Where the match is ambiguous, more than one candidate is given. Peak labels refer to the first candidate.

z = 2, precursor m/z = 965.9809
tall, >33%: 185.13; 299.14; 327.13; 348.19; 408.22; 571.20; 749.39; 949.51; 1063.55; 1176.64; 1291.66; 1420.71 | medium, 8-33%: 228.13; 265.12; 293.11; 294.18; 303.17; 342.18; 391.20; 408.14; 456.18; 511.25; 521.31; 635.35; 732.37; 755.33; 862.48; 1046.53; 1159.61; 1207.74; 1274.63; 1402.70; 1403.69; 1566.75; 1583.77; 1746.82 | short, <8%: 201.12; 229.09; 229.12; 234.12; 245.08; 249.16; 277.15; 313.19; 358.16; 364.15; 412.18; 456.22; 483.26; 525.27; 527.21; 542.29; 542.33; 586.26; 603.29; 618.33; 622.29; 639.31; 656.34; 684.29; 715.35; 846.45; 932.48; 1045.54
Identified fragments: 294.18: y2 +FK, 408.22: y3 +N, 521.31: y4 +L, 635.35: y5 +N, 749.39: y6 +N, 862.48: y7 +I, 949.51: y8 +S, 1063.55: y9 +N, 1176.64: y10 +I, 1291.66: y11 +D, 1420.71: y12 +E, 1583.77: y13 +Y, 1746.82: y14 +Y, 185.13: b2 +AI, 348.19: b3 +Y, 511.25: b4 +Y, 755.33: b6 +ED, 277.15: y2-NH3, 391.20: y3-NH3, 618.33: y5-NH3, 732.37: y6-NH3, 932.48: y8-NH3, 1045.54: y9-H2O, 1046.53: y9-NH3, 1159.61: y10-NH3, 1274.63: y11-NH3, 1402.70: y12-H2O, 1403.69: y12-NH3, 1566.75: y13-NH3, 622.29: b5-H2O, 483.26: a4, 201.12: int(SI), 228.13: int(IN), 229.09: int(NN), 229.12: int(DI), 245.08: int(ED), 265.12: int(YE-CO), 293.11: int(YE), 299.14: int(YY-CO), 327.13: int(YY), 342.18: int(INN), 358.16: int(EDI), 408.14: int(YED), 456.18: int(YYE), 456.22: int(NNLN), 571.20: int(YYED)
Call: AIYYEDINSINNLNFK
Est. probability: 99%
Molecular formula: C88H131N21O28 | Monoisotopic mass: 1929.9472 Da | Mass error: +0.0 ppm | Intensity explained: 91% | Cleavages seen: 13 of 15 | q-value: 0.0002 | Neutral mass: 1929.947 Da | Stretches of unproven order: A1-I2, F15-K16

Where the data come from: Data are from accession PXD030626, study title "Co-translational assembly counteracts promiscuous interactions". The sample was sourced from Saccharomyces cerevisiae. Strep-Tactin affinity pull-down eluates reduced (TCEP), alkylated (IAA), S-trap tryptic digestion, OASIS desalting; nano-LC C18 (50 cm) 90 min gradient, data-dependent HCD on Orbitrap Fusion Lumos. Sample details: material: affinity pull-down eluate. The digesting enzyme was trypsin. Acquisition instrument: Orbitrap Fusion Lumos. Fragment m/z values are singly charged equivalents where a charge could be assigned, and as recorded otherwise.